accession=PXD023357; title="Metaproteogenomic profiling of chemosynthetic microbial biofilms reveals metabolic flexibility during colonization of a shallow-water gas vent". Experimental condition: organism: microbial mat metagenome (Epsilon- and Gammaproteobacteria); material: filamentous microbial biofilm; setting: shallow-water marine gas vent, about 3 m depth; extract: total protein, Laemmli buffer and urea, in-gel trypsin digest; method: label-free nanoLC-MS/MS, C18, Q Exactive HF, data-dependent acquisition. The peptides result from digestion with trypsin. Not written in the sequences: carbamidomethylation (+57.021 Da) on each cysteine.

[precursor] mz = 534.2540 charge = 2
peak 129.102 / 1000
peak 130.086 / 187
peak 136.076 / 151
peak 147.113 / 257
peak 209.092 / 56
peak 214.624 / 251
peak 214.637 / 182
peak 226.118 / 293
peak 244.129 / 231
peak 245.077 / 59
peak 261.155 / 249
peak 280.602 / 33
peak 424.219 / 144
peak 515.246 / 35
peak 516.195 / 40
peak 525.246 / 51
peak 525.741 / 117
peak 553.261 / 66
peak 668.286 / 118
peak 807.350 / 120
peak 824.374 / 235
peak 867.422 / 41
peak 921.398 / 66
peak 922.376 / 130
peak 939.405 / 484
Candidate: KDGVDEYNK
Reliability: 99%
Molecular formula: C45H70N12O18
Calculated mass: 1066.4931 Da
Precursor error: +0.3 ppm
Matched intensity: 87%
Bond coverage: 7 of 8
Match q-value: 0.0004
Precursor neutral mass: 1066.493 Da
Order taken from the database: G3-V4
Fragment matches:
- y1 +K, 147.113
- y2 +N, 261.155
- y3 +Y, 424.219
- y4 +E, 553.261
- y5 +D, 668.286
- y7 +GV, 824.374
- y8 +D, 939.405
- b2 +KD, 244.129
- b5 +GVD, 515.246
- b7 +EY, 807.350
- b8 +N, 921.398
- y1-H2O, 129.102
- y1-NH3, 130.086
- y8-NH3, 922.376
- b2-H2O, 226.118
- prec-H2O²⁺, 525.246
- prec-NH3²⁺, 525.741
- internal-DE, 245.077
- imm. Y, 136.076